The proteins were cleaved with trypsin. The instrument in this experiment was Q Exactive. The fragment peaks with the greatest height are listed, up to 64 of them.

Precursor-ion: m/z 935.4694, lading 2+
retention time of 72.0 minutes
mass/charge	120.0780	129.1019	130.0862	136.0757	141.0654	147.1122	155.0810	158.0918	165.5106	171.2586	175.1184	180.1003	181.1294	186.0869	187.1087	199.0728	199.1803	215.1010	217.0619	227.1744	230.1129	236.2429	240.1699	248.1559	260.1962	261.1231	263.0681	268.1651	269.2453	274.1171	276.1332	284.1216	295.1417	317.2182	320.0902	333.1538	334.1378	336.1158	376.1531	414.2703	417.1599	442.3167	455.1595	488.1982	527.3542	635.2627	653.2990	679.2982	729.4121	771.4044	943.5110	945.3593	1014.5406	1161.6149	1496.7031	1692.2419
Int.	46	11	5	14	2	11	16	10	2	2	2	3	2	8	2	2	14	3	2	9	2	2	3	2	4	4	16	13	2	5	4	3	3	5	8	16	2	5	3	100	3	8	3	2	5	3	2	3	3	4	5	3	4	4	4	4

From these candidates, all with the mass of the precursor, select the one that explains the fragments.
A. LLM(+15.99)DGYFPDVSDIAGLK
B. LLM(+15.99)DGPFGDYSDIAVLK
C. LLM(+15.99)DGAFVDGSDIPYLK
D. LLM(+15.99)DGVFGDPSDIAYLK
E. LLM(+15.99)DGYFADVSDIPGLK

E. The matched b and y ions number 7 for A, 4 for B, 4 for C, 4 for D and 10 for E.

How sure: very strong, 99%
Matched peaks: 120.08 is Imm-F, 129.10 is y(1)-H2O, 130.09 is y(1)-NH3, 136.08 is Imm-Y, 147.11 is y(1), 155.08 is internal PG, 187.11 is internal VS, 199.18 is a(2), 215.10 is internal DV, 227.17 is b(2), 260.20 is y(2), 263.07 is internal M(+15.99)D, 268.17 is internal IPG, 317.22 is y(3), 320.09 is internal M(+15.99)DG, 334.14 is internal FAD, 336.12 is internal DGY, 376.15 is internal LM(+15.99)D, 414.27 is y(4), 417.16 is internal DVSD, 527.35 is y(5), 729.41 is y(7), 943.51 is y(9), 1014.54 is y(10), 1161.61 is y(11)